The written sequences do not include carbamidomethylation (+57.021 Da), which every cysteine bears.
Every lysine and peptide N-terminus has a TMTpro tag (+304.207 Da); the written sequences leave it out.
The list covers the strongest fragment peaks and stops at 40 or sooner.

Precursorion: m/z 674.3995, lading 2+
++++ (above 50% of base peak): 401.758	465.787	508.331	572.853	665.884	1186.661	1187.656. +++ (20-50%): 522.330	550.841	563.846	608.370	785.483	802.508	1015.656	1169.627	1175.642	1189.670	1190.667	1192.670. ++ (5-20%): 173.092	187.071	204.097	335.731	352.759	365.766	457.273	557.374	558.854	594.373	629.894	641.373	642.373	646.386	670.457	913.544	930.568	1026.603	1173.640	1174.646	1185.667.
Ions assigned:
| m/z | ion |
|---|---|
| 204.097 | y2+ +AN |
| 802.508 | b4+ |
| 401.758 | b4++ |
| 930.568 | b5+ +Q |
| 465.787 | b5++ |
| 522.330 | b6++ +L |
| 572.853 | b7++ +T |
| 608.370 | b8++ +A |
| 187.071 | y2-NH3+ |
| 557.374 | b2-NH3+ |
| 670.457 | b3-NH3+ |
| 785.483 | b4-NH3+ |
| 913.544 | b5-NH3+ |
| 457.273 | b5-NH3++ |
| 563.846 | b7-H2O++ |
| 665.884 | prec-NH3++ |
| 173.092 | int TA |
Potential peptides:
  LRLDQLTAN | almost certain, 98%
Formula: C52[13C]7H103N15[15N]2O18
Calculated monoisotopic mass: 1346.7843 Da
Precursor mass error: +0.1 ppm
Matched intensity: 51%
Bond coverage: 5 of 8
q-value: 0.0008
Protein: Glial fibrillary acidic protein (GFAP, P14136)
Location: 125-133
Taxon: Homo sapiens
Order not fixed by the main ion series: L1-D4

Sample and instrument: The sample originates from Homo sapiens. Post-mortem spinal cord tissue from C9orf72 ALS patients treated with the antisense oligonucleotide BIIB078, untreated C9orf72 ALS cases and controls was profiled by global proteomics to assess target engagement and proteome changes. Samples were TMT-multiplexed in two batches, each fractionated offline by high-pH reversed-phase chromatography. Conditions of this sample: run type: fraction series; material: spinal cord tissue; extract: high-pH reversed-phase peptide fraction; fraction: 05. Protease: trypsin. The instrument was Orbitrap Astral, and the fragmentation method was HCD.